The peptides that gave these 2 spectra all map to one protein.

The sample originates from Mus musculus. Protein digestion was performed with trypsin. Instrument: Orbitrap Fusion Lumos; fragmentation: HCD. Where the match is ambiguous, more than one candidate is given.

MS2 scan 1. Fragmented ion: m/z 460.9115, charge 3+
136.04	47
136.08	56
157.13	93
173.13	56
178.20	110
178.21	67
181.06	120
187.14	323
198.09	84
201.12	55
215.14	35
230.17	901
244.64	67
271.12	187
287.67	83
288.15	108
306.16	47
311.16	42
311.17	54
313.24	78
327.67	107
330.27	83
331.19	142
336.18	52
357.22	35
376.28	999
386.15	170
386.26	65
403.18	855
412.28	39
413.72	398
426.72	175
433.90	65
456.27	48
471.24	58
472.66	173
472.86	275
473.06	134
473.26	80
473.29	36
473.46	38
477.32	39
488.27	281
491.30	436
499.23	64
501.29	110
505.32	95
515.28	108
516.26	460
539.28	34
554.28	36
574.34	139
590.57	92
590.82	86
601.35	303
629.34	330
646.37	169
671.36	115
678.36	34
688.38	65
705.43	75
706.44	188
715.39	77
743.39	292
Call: MRDILNM(+15.99)DK(+229.16) (near certain, 99%)
Annotated peaks: y1 at 376.28, y2 at 491.30, b2 at 288.15, b3 at 403.18, b4 at 516.26, b5 at 629.34, b6 at 743.39, y2-18 at 473.29, y3-64 at 574.34, y3-17^2 at 311.16, y4-64 at 688.38, b2-17 at 271.12, b3-17 at 386.15, b4-17 at 499.23, a4 at 488.27, a5 at 601.35, a6 at 715.39, tag ion at 230.17

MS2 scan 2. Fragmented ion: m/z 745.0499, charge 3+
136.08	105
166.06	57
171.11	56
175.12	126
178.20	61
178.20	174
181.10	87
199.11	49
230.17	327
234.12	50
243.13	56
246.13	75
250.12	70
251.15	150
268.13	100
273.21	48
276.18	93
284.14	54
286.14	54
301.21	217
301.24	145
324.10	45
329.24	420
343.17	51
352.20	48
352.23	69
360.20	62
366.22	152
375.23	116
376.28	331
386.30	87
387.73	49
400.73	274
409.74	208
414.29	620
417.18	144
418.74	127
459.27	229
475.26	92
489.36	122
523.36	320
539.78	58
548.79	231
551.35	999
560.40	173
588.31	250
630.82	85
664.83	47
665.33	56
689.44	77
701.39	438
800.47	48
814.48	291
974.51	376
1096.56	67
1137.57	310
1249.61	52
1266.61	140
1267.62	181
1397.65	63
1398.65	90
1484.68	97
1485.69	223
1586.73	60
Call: (+229.16)-ALHPTSMEYC(+57.02)IIEVNAR (near certain, 99%)
Annotated peaks: y1 at 175.12, y3 at 360.20, y4 at 459.27, y5 at 588.31, y6 at 701.39, y7 at 814.48, y8 at 974.51, y9 at 1137.57, y10 at 1266.61, y11 at 1397.65, y12 at 1484.68, b1 at 301.21, b2 at 414.29, b3 at 551.35, b3^2 at 276.18, b5^2 at 375.23, b6^2 at 418.74, b8 at 1096.56, b8^2 at 548.79, y3-17 at 343.17, b5-18^2 at 366.22, b6-18^2 at 409.74, b7-18^2 at 475.26, b8-18^2 at 539.78, a1 at 273.21, a2 at 386.30, a3 at 523.36, int PT-28 at 171.11, int PT-18 at 181.10, int PT at 199.11, int IE at 243.13, int LH at 251.15, int PTS-18 at 268.13, int PTS at 286.14, int YC(+57.02) at 324.10, int PTSM at 417.18, immonium Y at 136.08, tag ion at 230.17, y10 M+1 at 1267.62, y11 M+1 at 1398.65

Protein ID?
Carbamoyl-phosphate synthase [ammonia], mitochondrial (Cps1, Q8C196).

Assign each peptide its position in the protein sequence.
ALHPTSMEYCIIEVNAR (702-718), MRDILNMDK (881-889).

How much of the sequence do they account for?
26 of 1500 residues covered (2%).